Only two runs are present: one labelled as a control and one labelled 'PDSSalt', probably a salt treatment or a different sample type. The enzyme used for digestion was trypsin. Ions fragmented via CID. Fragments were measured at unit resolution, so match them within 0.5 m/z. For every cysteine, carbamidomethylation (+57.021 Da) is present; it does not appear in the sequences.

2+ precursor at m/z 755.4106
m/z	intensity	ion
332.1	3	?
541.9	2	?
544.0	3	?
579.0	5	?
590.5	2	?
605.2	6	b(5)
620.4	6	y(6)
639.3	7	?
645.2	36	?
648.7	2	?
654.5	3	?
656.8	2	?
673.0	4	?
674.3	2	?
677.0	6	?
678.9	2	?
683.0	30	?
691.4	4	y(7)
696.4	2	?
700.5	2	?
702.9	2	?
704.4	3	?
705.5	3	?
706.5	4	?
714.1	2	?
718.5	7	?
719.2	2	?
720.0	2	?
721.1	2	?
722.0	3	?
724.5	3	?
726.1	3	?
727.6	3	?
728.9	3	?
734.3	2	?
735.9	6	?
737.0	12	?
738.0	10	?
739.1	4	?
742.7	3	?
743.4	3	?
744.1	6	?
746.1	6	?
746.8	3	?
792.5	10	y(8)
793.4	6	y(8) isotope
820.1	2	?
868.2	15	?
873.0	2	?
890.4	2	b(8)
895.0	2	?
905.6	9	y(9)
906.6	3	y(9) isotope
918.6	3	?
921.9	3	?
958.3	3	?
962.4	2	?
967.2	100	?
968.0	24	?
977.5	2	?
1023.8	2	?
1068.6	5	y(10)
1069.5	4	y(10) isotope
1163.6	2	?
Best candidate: IAEQYITAFAALAK (confidence 0.40)
Neutral mass: 1508.807 Da